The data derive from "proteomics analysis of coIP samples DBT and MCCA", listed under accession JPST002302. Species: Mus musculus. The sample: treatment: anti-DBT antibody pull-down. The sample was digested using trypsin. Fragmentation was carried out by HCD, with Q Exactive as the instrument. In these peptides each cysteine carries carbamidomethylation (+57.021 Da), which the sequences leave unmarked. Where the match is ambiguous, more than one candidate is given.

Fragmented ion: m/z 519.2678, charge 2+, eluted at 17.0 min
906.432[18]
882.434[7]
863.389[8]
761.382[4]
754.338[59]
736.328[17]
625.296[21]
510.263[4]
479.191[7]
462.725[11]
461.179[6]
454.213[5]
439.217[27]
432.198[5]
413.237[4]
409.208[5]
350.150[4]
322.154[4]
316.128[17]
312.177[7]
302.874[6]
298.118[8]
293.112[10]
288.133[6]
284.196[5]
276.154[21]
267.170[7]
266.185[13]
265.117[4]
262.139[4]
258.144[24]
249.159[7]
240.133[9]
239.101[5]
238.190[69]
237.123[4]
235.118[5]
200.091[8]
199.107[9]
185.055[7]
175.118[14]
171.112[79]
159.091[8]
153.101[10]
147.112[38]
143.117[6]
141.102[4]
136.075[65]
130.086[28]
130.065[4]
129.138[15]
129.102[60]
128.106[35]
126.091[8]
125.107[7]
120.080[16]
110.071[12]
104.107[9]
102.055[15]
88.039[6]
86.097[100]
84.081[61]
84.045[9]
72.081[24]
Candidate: IK[+42.0106]EWYEK (55%) / [+42.0106]-IKEWYEK (40%)
The doubt is over which residue is modified.
Assigned peaks for the first candidate: Imm-E-H2O (84.045), Imm-K-NH3 (84.081), Imm-L/I (86.097), Imm-E (102.055), Imm-K(ac)-NH3 (126.091), y1-H2O (129.102), y1-NH3 (130.086), Imm-Y (136.075), Imm-K(ac) (143.117), y1 (147.112), Imm-W (159.091), y2-H2O (258.144), internal-YE-CO (265.117), b2-H2O (266.185), b2-NH3 (267.170), y2 (276.154), b2 (284.196), internal-EW-CO (288.133), internal-YE (293.112), internal-EW-H2O (298.118), internal-EW (316.128), internal-WY-CO (322.154), internal-WY (350.150), b3 (413.237), y3 (439.217), y6-NH3++ (454.213), internal-EWY-H2O (461.179), y6++ (462.725), internal-EWY (479.191), p-H2O++ (510.263), y4 (625.296), y5-H2O (736.328), y5 (754.338), y6-H2O (906.432)